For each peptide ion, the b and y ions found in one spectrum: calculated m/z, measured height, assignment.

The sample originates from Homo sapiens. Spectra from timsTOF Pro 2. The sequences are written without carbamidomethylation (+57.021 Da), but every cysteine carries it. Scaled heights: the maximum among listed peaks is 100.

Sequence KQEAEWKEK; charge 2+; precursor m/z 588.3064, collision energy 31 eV
257.161/70.9% = b_2
404.250/51.9% = y_3
586.283/26.6% = b_5
590.330/92.4% = y_4
772.362/36.7% = b_6
790.409/68.4% = y_6
900.457/58.3% = b_7
919.452/100.0% = y_7
1029.500/57.0% = b_8
1047.510/75.9% = y_8

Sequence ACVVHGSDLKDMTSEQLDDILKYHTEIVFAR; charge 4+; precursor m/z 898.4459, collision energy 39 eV
232.075/40.7% = b_2
331.143/62.3% = b_3
393.224/25.8% = y_3
430.212/39.5% = b_4
486.767/78.5% = y_8 2+
534.269/36.5% = b_10 2+
567.271/60.5% = b_5
568.298/59.9% = y_9 2+
591.782/76.7% = b_11 2+
605.377/24.0% = y_5
624.292/32.3% = b_6
632.346/100.0% = y_10 2+
688.888/27.0% = y_11 2+
707.826/39.5% = b_13 2+
711.324/20.4% = b_7
734.420/40.7% = y_6
745.430/48.5% = y_12 2+
751.342/28.1% = b_14 2+
826.351/38.9% = b_8
835.467/48.5% = y_7
860.457/32.3% = y_14 2+
879.893/24.0% = b_16 2+
916.999/32.3% = y_15 2+
936.435/57.5% = b_17 2+
939.435/31.1% = b_9
972.526/12.0% = y_8
981.028/16.8% = y_16 2+
1045.549/57.5% = y_17 2+
1051.462/62.9% = b_19 2+
1089.066/43.1% = y_18 2+
1108.004/53.9% = b_20 2+
1135.589/20.4% = y_9
1139.589/16.2% = y_19 2+
1164.546/32.3% = b_21 2+
1182.557/26.3% = b_11
1205.110/13.8% = y_20 2+
1228.593/68.8% = b_22 2+
1262.623/26.3% = y_21 2+
1263.684/16.2% = y_10
1383.213/19.2% = y_23 2+

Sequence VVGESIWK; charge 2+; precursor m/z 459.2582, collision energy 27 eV
333.192/5.3% = y_2
446.276/8.6% = y_3
533.308/12.8% = y_4
662.351/3.2% = y_5
719.372/100.0% = y_6
818.441/25.4% = y_7

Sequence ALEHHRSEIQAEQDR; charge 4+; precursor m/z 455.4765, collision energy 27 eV
290.146/50.3% = y_2
372.699/65.5% = b_6 2+
418.204/60.4% = y_3
451.230/59.7% = b_4
480.736/46.8% = b_8 2+
537.278/34.5% = b_9 2+
547.247/36.7% = y_4
588.289/7.9% = b_5
601.307/100.0% = b_10 2+
618.284/41.0% = y_5
636.826/59.7% = b_11 2+
744.390/23.0% = b_6
746.343/50.3% = y_6
859.427/40.3% = y_7
960.465/15.1% = b_8
1073.549/54.0% = b_9

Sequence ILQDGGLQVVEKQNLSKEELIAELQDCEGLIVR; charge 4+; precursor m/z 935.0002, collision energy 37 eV
274.187/78.9% = y_2
387.271/71.5% = y_3
470.261/74.0% = b_4
500.355/42.3% = y_4
527.282/55.3% = b_5
545.271/82.1% = y_9 2+
557.377/92.7% = y_5
584.304/56.9% = b_6
601.814/74.0% = y_10 2+
686.420/52.8% = y_6
701.853/100.0% = y_12 2+
758.395/62.6% = y_13 2+
825.446/40.6% = b_8
846.450/49.6% = y_7
924.515/23.6% = b_9
943.980/87.0% = y_16 2+
961.477/55.3% = y_8
1023.583/39.0% = b_10
1055.063/35.8% = b_19 2+
1089.536/39.0% = y_9
1111.605/39.8% = b_20 2+
1152.626/60.2% = b_11
1168.147/20.3% = b_21 2+
1202.620/43.1% = y_10
1203.666/39.8% = b_22 2+
1229.136/27.6% = y_21 2+
1268.187/54.5% = b_23 2+
1324.729/91.1% = b_24 2+
1331.662/39.0% = y_11
1388.758/65.0% = b_25 2+
1402.699/35.8% = y_12

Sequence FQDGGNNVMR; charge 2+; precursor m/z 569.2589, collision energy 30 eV
276.134/52.5% = b_2
306.159/48.2% = y_2
405.228/40.3% = y_3
519.271/38.1% = y_4
633.314/28.1% = y_5
690.335/44.6% = y_6
747.357/77.0% = y_7
862.384/100.0% = y_8
990.442/50.3% = y_9

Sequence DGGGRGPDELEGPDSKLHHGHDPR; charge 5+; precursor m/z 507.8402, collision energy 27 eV
272.172/100.0% = y_2
287.099/10.2% = b_4
291.143/13.4% = y_5 2+
387.199/14.1% = y_3
428.202/13.5% = y_7 2+
484.744/12.3% = y_8 2+
500.221/7.8% = b_6
524.258/8.5% = y_4
542.239/8.9% = b_11 2+
548.792/19.8% = y_9 2+
581.279/46.2% = y_5
592.308/23.4% = y_10 2+
597.274/10.6% = b_7
649.821/12.8% = y_11 2+
698.347/9.7% = y_12 2+
712.301/22.4% = b_8
718.338/21.4% = y_6
726.858/16.8% = y_13 2+
791.379/14.8% = y_14 2+
840.895/14.9% = b_17 2+
841.344/22.7% = b_9
847.922/8.7% = y_15 2+
855.397/13.9% = y_7
912.443/14.6% = y_16 2+
954.428/1.6% = b_10
968.481/11.1% = y_8
1083.470/15.6% = b_11
1096.576/9.0% = y_9
1237.544/10.8% = b_13

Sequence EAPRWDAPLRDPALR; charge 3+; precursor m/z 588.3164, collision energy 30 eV
456.293/100.0% = y_4
462.222/23.9% = b_8 2+
469.283/21.1% = y_8 2+
504.801/51.5% = y_9 2+
562.315/20.7% = y_10 2+
571.320/15.6% = y_5
596.815/20.9% = b_10 2+
654.328/30.4% = b_11 2+
655.354/12.8% = y_11 2+
738.373/22.9% = b_13 2+
755.347/8.1% = b_6
781.931/15.0% = y_13 2+
794.915/14.2% = b_14 2+
826.384/21.3% = b_7
1036.521/10.5% = b_9

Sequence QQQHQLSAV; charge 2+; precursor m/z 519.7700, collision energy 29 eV
257.124/65.8% = b_2
276.155/37.6% = y_3
385.183/45.0% = b_3
522.242/64.5% = b_4
650.300/100.0% = b_5
654.357/24.8% = y_6
763.385/40.9% = b_6
782.416/75.8% = y_7
850.417/32.9% = b_7
910.474/25.5% = y_8
921.454/26.2% = b_8

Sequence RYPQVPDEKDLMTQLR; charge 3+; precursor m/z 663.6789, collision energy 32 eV
320.172/33.5% = b_2
381.221/34.4% = y_6 2+
416.262/10.0% = y_3
438.734/46.9% = y_7 2+
502.781/47.9% = y_8 2+
517.309/99.5% = y_4
545.283/46.9% = b_4
567.303/45.0% = y_9 2+
614.801/65.1% = b_10 2+
624.816/29.7% = y_10 2+
644.352/55.0% = b_5
648.350/67.9% = y_5
671.344/60.3% = b_11 2+
673.343/88.0% = y_11 2+
722.877/29.2% = y_12 2+
741.404/13.4% = b_6
761.434/100.0% = y_6
835.433/57.4% = y_14 2+
856.431/43.5% = b_7
876.461/63.6% = y_7
916.964/30.2% = y_15 2+
985.474/26.8% = b_8
1004.556/28.2% = y_8
1133.598/12.9% = y_9
1248.625/23.9% = y_10
1345.678/36.4% = y_11

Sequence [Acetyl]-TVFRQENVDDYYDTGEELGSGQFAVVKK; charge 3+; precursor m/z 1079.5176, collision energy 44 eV
567.338/62.6% = y_11 2+
631.859/98.8% = y_12 2+
691.450/94.0% = y_6
819.509/72.3% = y_7
876.530/69.9% = y_8
963.562/73.5% = y_9
995.991/62.6% = y_18 2+
1016.516/72.3% = b_8
1020.584/43.4% = y_10
1111.018/100.0% = y_20 2+
1133.668/81.9% = y_11
1246.570/10.8% = b_10
1409.633/75.9% = b_11
1448.774/10.8% = y_14

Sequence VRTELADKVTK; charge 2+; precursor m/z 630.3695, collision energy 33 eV
248.160/55.2% = y_2
256.177/38.6% = b_2
347.229/39.9% = y_3
357.224/49.7% = b_3
475.324/41.1% = y_4
486.267/100.0% = b_4
590.351/49.1% = y_5
599.351/47.2% = b_5
670.388/49.7% = b_6
774.472/17.8% = y_7
785.415/97.6% = b_7
913.510/37.4% = b_8
1004.562/38.6% = y_9
1012.579/6.1% = b_9
1113.626/17.8% = b_10

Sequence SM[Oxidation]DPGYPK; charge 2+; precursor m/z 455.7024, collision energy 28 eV
244.166/33.1% = y_2
350.102/47.0% = b_3
407.229/55.0% = y_3
464.250/35.8% = y_4
504.176/72.2% = b_5
561.303/100.0% = y_5
667.239/98.7% = b_6
676.330/85.4% = y_6
823.365/39.1% = y_7